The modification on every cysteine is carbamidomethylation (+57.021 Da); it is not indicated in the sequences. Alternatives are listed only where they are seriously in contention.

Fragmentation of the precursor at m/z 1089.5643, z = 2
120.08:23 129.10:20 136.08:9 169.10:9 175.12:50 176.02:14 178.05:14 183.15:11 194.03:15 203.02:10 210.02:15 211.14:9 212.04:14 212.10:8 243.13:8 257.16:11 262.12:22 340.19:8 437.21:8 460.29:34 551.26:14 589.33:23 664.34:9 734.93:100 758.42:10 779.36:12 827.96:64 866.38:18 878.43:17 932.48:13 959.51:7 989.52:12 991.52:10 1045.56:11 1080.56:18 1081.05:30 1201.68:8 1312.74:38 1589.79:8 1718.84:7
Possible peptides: {"FNFDADRPLLSALEESVVR": "90%"}
Error: +1.1 ppm
Matched intensity: 65%
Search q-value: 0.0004
Organism: Mus musculus
Measured neutral mass: 2177.114 Da
Order not shown by the fragments: F1-N2, F3-D4, A5-D6, P8-L10, S11-E14, S16-V18
Fragment assignments:
y(1) +R: 175.12
y(4) +SVV: 460.29
y(5) +E: 589.33
y(9): 989.52
y(12) +PLL: 1312.74
y(13)^2 +R: 734.93
y(15)^2 +AD: 827.96
b(2) +FN: 262.12
b(7): 866.38
b(14): 1589.79
b(15) +E: 1718.84
y(2)-NH3: 257.16
parent-H2O^2: 1080.56
parent-NH3^2: 1081.05
internal PL-CO: 183.15
internal PL: 211.14
internal LE: 243.13
imm. F: 120.08

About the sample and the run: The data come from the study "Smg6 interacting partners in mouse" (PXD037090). The sample originates from Mus musculus. Recorded for this sample: material: testis lysate; treatment: immunoprecipitation with anti-SMG7. Proteins were proteolysed with trypsin. Fragment spectra were generated by HCD and measured on LTQ Orbitrap Elite.